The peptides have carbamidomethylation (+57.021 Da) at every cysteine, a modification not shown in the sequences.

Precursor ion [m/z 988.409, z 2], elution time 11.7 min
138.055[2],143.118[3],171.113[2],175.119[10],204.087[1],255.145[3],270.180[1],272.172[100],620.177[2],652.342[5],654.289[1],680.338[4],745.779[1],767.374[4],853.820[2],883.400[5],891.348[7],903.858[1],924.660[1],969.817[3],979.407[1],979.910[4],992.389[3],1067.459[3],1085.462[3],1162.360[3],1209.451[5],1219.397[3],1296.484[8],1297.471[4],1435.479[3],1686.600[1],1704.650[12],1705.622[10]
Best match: GIVTDGHSGCTPCSCDPR
Match confidence: high
Modified residues: only the fixed ones; Chemical formula: C76H122N26O30S3; Matched intensity: 83%; Backbone bonds with an ion: 9 of 17; From protein: Agrin (Agrn, A2ASQ1); Species: Mus musculus; Neutral mass: 1974.803 Da
Peak identities:
| m/z | ion |
|---|---|
| 143.118 | a_2 |
| 171.113 | b_2 |
| 175.119 | y_1 |
| 255.145 | y_2-NH3 |
| 270.180 | b_3 |
| 272.172 | y_2 |
| 620.177 | internal PCSCD |
| 652.342 | a_7 |
| 680.338 | b_7 |
| 745.779 | y_13^2+ |
| 767.374 | b_8 |
| 853.820 | y_15^2+ |
| 891.348 | y_7 |
| 979.407 | precursor-H2O^2+ |
| 979.910 | precursor-NH3^2+ |
| 992.389 | y_8 |
| 1067.459 | b_11-H2O |
| 1085.462 | b_11 |
| 1209.451 | y_10 |
| 1296.484 | y_11 |
| 1686.600 | b_16-H2O |
| 1704.650 | b_16 |

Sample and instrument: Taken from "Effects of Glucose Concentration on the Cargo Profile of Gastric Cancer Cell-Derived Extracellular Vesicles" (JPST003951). The sample was sourced from Mus musculus. The sample: strain: GAN-KP gastric cancer cells; material: extracellular vesicles from conditioned medium. The digest was prepared with trypsin. The instrument in this experiment was Q Exactive.